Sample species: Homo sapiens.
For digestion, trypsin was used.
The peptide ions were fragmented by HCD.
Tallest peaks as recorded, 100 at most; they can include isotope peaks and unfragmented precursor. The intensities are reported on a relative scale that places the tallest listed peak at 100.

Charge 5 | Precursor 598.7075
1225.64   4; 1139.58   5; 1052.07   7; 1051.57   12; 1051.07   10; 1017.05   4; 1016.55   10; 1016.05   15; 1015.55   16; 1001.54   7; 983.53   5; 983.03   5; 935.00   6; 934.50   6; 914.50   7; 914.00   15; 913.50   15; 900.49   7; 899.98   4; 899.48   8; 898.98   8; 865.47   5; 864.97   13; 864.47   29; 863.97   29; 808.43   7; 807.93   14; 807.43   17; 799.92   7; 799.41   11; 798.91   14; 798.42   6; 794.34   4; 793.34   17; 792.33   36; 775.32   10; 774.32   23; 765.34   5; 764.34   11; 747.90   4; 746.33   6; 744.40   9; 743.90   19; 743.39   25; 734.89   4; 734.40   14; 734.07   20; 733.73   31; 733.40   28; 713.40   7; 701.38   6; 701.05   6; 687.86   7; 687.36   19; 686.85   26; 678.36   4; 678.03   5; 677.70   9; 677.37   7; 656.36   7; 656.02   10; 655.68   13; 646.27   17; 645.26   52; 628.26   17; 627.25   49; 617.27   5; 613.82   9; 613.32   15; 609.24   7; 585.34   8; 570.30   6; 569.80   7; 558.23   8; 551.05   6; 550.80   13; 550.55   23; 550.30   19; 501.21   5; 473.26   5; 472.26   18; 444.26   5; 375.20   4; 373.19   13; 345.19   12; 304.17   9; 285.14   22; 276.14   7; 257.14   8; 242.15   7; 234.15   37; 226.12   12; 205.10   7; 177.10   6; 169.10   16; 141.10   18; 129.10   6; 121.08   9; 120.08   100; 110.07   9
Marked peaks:
| m/z | ion |
|---|---|
| 120.08 | imm. F |
| 645.26 | b6+ |
| 627.25 | b6-H2O+ |
| 234.15 | y2+ |
| 792.33 | b7+ |
| 733.73 | y20+++ iso1 |
| 863.97 | y15++ |
| 864.47 | y15++ iso1 |
| 733.40 | y20+++ |
| 686.85 | y12++ |
| 743.39 | y13++ |
| 774.32 | b7-H2O+ |
| 285.14 | b2+ |
| 734.07 | y20+++ iso2 |
| 743.90 | y13++ iso1 |
| 687.36 | y12++ iso1 |
| 141.10 | int PA-CO |
| 472.26 | int PAGFV |
| 793.34 | b7+ iso1 |
| 628.26 | b6-H2O+ iso1 |
| 646.27 | b6+ iso1 |
| 807.43 | y14++ |
| 169.10 | int PA |
| 1015.55 | y18++ |
| 1016.05 | y18++ iso1 |
| 613.32 | y11++ |
| 913.50 | y16++ |
| 914.00 | y16++ iso1 |
| 807.93 | y14++ iso1 |
| 734.40 | y20+++ iso3 |
| 798.91 | y14-NH3++ |
| 373.19 | int FPAG |
| 864.97 | y15++ iso2 |
| 1051.57 | y19++ iso1 |
| 226.12 | int PAG |
| 799.41 | y14-NH3++ iso1 |
| 764.34 | a7+ |
| 775.32 | b7-H2O+ iso1 |
| 1016.55 | y18++ iso2 |
| 1051.07 | y19++ |
| 613.82 | y11++ iso1 |
| 304.17 | int GFV |
| 110.07 | imm. H |
| 121.08 | imm. F iso1 |
| 744.40 | y13++ iso2 |
| 677.70 | y18+++ iso1 |
| 558.23 | b5+ |
| 585.34 | int PAGFVL |
| 257.14 | a2+ |
| 569.80 | y10++ |
| 205.10 | int GF |
| 914.50 | y16++ iso2 |
| 1001.54 | y9+ |
| 276.14 | int AGF |
| 687.86 | y12++ iso2 |
| 242.15 | int LQ |
| 799.92 | y14-NH3++ iso2 |
| 677.37 | y18+++ |
| 808.43 | y14++ iso2 |
| 1052.07 | y19++ iso2 |
| 701.38 | y19+++ iso1 |
| 701.05 | y19+++ |
| 129.10 | y1-H2O+ |
| 177.10 | int GF-CO |
| 798.42 | y14-H2O++ |
| 570.30 | y10++ iso1 |
| 865.47 | y15++ iso3 |
| 473.26 | int PAGFV iso1 |
| 617.27 | a6+ |
| 501.21 | b4+ |
| 765.34 | a7+ iso1 |
| 678.03 | y18+++ iso2 |
| 1225.64 | y11+ |
| 1017.05 | y18++ iso3 |
| 794.34 | b7+ iso2 |
| 734.89 | y13-NH3++ |
| 375.20 | int AGFV |
Peptide: HFTDGSFPAGFVLQLFSHTQLRGPDSK
Conf.: secure, 99%
Calculated mass: 2988.4882 Da | Mass error: +4.3 ppm | Matched intensity: 86% | Backbone bonds with an ion: 16 of 26 | Protein: Spindlin interactor and repressor of chromatin-binding protein (SPINDOC, Q9BUA3) | Taxon: Homo sapiens | Neutral mass: 2988.501 Da | Order taken from the database: H1-F2, T3-D4, G10-F11, T19-D25, S26-K27